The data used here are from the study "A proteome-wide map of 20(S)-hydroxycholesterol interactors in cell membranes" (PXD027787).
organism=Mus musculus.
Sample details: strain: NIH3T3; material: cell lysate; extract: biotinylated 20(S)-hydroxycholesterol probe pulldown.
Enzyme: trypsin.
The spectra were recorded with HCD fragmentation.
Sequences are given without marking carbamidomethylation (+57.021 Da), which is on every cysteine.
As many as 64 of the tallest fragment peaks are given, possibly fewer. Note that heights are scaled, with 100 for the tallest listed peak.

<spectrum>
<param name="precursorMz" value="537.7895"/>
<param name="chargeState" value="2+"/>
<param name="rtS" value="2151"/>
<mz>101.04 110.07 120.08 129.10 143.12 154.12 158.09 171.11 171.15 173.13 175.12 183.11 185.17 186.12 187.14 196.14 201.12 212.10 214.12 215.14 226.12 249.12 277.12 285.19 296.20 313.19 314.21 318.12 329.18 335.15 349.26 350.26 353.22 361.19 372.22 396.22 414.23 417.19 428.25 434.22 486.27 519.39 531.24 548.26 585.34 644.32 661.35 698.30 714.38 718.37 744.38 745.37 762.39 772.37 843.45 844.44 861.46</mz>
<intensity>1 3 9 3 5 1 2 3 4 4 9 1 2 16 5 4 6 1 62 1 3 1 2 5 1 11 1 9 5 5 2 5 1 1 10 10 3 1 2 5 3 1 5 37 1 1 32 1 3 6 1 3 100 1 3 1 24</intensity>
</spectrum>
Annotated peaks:
y1+	175.12
y2+	335.15
y5+	661.35
y7+	861.46
b1+	101.04
b2+	214.12
b4+	414.23
y1-NH3+	158.09
y2-NH3+	318.12
y5-NH3+	644.32
y7-H2O+	843.45
b4-H2O+	396.22
a2+	186.12
internal LLS-H2O	296.20
internal LLS	314.21
internal LLSN	428.25
Top hit: (carb)-GLLSNVLCR - 75% / (carb)-GLLSNLVCR - 5%
These differ by one swap of neighbours.